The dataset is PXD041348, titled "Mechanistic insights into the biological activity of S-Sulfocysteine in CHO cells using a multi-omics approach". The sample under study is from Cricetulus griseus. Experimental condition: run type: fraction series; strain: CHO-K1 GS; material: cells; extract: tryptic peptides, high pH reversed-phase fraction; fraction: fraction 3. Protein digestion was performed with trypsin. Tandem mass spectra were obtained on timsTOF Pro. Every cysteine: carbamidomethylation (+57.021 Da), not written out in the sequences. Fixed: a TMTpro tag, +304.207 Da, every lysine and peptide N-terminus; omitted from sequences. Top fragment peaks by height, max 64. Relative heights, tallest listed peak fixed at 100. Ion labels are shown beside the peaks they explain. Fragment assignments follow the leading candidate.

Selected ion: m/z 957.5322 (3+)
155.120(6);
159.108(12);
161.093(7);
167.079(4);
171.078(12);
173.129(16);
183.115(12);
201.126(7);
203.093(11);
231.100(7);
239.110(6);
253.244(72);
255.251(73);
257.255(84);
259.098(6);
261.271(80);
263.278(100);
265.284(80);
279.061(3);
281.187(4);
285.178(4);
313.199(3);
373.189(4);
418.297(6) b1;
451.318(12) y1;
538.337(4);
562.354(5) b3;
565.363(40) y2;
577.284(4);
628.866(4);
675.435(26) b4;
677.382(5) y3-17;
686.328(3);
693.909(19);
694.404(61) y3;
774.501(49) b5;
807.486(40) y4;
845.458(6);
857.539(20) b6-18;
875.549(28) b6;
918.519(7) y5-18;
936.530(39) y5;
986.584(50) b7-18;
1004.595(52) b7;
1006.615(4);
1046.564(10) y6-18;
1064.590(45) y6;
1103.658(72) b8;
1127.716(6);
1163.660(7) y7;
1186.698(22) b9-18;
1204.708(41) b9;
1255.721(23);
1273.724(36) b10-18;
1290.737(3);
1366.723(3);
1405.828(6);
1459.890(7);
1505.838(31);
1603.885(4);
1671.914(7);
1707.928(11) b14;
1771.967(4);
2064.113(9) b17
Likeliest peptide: ISGLVTEVTSLTDSVQELENK
Reliability: 99%
PTMs: only the fixed ones; Chemical formula: C112[13C]14H214N26[15N]4O44; Calculated mass: 2869.5781 Da; Intensity explained: 48%; Protein match: IKBKB interacting protein (Ikbip, A0A8C2QIP6); Location: 179-199; Taxon: Cricetulus griseus